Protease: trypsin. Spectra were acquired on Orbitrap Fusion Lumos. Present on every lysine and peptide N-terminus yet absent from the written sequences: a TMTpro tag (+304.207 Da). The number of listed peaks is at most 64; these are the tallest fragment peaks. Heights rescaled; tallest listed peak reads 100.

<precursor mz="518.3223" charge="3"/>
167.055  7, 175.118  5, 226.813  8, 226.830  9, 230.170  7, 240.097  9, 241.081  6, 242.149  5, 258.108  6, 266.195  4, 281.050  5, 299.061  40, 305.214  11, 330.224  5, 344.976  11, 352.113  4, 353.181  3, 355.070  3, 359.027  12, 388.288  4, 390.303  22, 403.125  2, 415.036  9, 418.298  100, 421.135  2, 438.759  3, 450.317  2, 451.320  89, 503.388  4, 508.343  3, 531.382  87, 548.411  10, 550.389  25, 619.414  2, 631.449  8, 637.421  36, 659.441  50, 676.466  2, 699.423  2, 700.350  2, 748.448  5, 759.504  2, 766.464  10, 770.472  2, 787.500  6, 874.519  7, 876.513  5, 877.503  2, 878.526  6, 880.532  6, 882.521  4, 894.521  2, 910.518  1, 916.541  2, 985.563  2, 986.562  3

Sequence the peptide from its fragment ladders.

For precursor m/z 518.3223 and charge 3+: neutral mass 1551.945 Da.

y fragments, read from the C-terminus, starting with one water and one proton (19.018):
y1 451.320: +432.302 = K(+304.21)
y2 550.389: +99.069 = V
y3 637.421: +87.032 = S
y4 766.464: +129.043 = E
y5 894.521: +128.057 = Q
Delta (MH+ - last y): 658.43 = a stretch of undetermined residues

b ladder (N-terminus first), start = proton (1.007):
b1 418.298: +417.291 = L/I with the terminal +304.21
b2 531.382: +113.084 = L/I
b3 659.441: +128.059 = Q
b4 787.500: +128.059 = Q
b5 916.541: +129.041 = E
Gap from the last b ion to MH+ - H2O: 618.40 = a mass that would fit K(+304.21) + W

Calculated mass 1551.948 Da; matched peptide ILQQESVK. The ladders do not distinguish L from I.

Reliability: very high
Ion assignments: b1 (418.298), y1 (451.320), b2 (531.382), b3 (659.441), y3 (637.421), y2 (550.389), a1 (390.303), intact tag (305.214), y4 (766.464), int QE-H2O (240.097), a3 (631.449), b4 (787.500), int QE (258.108), int LQ (242.149), y5-H2O (876.513), y4-H2O (748.448), a2 (503.388), y5-H2O²⁺ (438.759), b6-H2O iso1 (986.562), y5-NH3 (877.503), y5 (894.521), b4-NH3 (770.472), b6-H2O (985.563), y3-H2O (619.414), a4 (759.504), b5 (916.541)